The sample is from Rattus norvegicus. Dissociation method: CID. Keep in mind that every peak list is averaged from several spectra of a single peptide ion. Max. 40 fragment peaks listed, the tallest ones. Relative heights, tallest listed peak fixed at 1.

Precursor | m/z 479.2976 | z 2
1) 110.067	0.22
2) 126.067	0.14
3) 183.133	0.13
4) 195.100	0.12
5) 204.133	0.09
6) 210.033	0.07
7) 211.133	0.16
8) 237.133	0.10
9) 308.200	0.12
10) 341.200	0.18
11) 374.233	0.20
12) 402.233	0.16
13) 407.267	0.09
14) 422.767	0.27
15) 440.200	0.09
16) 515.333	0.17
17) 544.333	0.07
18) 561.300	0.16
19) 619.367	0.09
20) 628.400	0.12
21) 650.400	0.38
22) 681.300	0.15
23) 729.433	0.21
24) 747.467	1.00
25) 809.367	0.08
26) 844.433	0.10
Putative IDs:
#1 IPPPLVHGK [very high]
Molecular formula: C46H76N12O10; Backbone bonds with an ion: 5 of 8; Taxon: Rattus norvegicus; Residues the ladder does not order: P4-V6, G8-K9
Identified fragments: 204.13 y2 +GK, 341.20 y3 +H, 650.40 y6 +PLV, 747.47 y7 +P, 374.23 y7++, 422.77 y8++ +P, 308.20 b3 +IPP, 237.13 VH internal, 407.27 PPLV internal, 544.33 PPLVH internal